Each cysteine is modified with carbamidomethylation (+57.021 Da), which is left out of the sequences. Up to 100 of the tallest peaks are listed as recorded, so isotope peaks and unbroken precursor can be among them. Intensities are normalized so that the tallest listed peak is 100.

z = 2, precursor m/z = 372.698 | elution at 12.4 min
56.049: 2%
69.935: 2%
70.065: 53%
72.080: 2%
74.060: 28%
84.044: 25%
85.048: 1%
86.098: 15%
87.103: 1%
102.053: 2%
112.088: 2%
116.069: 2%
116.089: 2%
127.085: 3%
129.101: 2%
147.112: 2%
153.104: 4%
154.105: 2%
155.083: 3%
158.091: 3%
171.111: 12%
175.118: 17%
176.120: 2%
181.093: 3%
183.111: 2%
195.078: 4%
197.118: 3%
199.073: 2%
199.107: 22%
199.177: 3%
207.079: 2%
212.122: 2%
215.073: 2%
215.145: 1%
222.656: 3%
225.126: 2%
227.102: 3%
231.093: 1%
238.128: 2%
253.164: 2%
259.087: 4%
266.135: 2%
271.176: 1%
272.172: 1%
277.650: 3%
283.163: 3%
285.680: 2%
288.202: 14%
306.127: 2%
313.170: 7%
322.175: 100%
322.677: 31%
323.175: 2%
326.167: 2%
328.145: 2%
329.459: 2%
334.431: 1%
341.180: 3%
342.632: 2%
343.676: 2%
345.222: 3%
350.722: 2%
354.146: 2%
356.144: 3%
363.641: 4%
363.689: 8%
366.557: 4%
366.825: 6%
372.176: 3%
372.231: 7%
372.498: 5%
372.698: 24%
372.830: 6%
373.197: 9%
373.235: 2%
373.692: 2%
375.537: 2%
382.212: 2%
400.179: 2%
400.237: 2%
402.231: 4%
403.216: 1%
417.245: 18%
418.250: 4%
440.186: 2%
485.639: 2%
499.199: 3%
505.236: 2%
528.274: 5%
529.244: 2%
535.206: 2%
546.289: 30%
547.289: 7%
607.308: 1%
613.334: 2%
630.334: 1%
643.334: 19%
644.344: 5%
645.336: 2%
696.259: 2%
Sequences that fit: {"TPSGPSAK": "70%"}
Measured neutral mass: 743.381 Da
Labelled peaks: 322.175 y7^2, 70.065 Imm-P, 322.677 y7^2 13C, 546.289 y6, 74.060 a1, 372.698 prec^2, 199.107 b2, 643.334 y7, 171.111 a2, 373.197 prec^2 13C, 363.689 prec-18^2, 313.170 y7-18^2, 547.289 y6 13C, 528.274 y6-18, 644.344 y7 13C, 402.231 y4, 181.093 b2-18, 129.101 y1-18, 147.112 y1

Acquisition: Species sampled: Homo sapiens. Sample conditions: material: kidney explant tissue (formalin-fixed paraffin-embedded); clinical group: diabetic kidney disease. Proteins were digested with trypsin. Fragmentation was carried out by CID, with 6550 iFunnel Q-TOF LC/MS as the instrument.